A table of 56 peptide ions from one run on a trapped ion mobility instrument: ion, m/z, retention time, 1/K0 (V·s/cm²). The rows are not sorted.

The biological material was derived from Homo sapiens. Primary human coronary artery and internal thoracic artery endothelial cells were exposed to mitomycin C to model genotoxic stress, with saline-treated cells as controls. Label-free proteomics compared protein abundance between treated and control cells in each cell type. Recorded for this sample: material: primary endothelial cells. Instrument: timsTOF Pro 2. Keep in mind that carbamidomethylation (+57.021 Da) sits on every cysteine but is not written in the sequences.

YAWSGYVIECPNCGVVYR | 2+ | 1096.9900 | 45.3 min | 1.219
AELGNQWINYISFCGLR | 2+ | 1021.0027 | 59.5 min | 1.189
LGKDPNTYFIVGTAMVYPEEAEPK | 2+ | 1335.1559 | 50.5 min | 1.341
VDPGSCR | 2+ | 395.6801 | 7.4 min | 0.735
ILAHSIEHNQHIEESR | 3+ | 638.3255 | 9.7 min | 0.927
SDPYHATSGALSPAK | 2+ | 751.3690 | 13.9 min | 1.029
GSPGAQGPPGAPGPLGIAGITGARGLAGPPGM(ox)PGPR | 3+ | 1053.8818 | 44.4 min | 1.305
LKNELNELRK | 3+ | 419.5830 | 11.7 min | 0.727
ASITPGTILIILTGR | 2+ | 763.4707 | 62.8 min | 1.046
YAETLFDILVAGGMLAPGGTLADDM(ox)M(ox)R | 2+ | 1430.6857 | 63.6 min | 1.401
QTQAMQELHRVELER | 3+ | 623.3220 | 21.4 min | 0.884
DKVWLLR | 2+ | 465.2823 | 28.7 min | 0.818
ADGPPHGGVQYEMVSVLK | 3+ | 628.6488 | 35.8 min | 0.810
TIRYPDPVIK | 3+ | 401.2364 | 23.0 min | 0.738
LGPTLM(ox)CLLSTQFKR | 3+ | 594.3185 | 48.8 min | 0.858
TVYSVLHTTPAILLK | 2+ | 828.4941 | 47.7 min | 1.131
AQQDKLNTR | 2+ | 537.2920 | 5.8 min | 0.873
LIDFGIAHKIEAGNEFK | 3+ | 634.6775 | 41.4 min | 0.924
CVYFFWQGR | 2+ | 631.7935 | 48.3 min | 0.920
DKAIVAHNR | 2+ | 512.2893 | 5.5 min | 0.846
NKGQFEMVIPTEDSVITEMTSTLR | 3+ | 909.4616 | 59.4 min | 1.013
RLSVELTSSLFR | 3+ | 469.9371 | 42.1 min | 0.816
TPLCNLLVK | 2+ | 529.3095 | 34.8 min | 0.883
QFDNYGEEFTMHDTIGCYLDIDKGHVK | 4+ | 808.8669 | 46.6 min | 1.017
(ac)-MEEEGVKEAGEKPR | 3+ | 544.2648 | 12.1 min | 0.870
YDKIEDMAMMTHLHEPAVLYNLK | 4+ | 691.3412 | 48.1 min | 0.928
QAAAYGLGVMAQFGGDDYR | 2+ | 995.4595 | 48.0 min | 1.161
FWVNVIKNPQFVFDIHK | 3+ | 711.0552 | 54.5 min | 0.967
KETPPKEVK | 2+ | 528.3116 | 5.5 min | 0.873
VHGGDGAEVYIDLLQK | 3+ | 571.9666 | 40.7 min | 0.797
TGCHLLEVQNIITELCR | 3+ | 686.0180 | 54.7 min | 0.870
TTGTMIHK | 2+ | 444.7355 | 6.8 min | 0.772
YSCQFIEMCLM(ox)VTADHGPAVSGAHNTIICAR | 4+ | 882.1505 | 47.5 min | 1.087
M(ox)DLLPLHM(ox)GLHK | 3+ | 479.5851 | 24.5 min | 0.779
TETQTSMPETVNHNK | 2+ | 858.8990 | 9.1 min | 1.060
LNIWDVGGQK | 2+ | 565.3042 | 35.9 min | 0.876
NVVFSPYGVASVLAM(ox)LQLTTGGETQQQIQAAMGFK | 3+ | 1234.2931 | 63.9 min | 1.190
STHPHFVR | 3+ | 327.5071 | 6.9 min | 0.694
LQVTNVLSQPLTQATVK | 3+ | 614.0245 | 45.6 min | 0.892
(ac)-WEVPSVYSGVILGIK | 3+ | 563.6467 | 60.7 min | 0.827
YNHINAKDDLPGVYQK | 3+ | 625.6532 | 17.8 min | 0.875
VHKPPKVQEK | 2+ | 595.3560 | 5.4 min | 0.905
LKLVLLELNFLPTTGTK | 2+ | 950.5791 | 61.0 min | 1.166
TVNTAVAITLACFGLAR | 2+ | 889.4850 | 59.9 min | 1.223
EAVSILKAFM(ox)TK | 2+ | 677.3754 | 34.0 min | 1.016
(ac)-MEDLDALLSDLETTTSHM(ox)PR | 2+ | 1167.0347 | 63.8 min | 1.345
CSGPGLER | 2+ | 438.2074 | 8.3 min | 0.766
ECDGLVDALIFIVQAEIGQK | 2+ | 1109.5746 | 64.2 min | 1.248
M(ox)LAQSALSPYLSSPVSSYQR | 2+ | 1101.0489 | 42.6 min | 1.231
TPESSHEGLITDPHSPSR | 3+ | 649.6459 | 12.2 min | 0.913
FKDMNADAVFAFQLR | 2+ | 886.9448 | 49.2 min | 1.122
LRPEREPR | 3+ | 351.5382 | 5.8 min | 0.732
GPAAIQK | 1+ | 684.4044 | 5.9 min | 0.953
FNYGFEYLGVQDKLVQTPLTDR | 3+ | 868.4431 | 53.8 min | 0.970
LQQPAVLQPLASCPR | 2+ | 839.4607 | 35.9 min | 1.074
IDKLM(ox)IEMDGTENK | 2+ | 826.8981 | 22.9 min | 1.072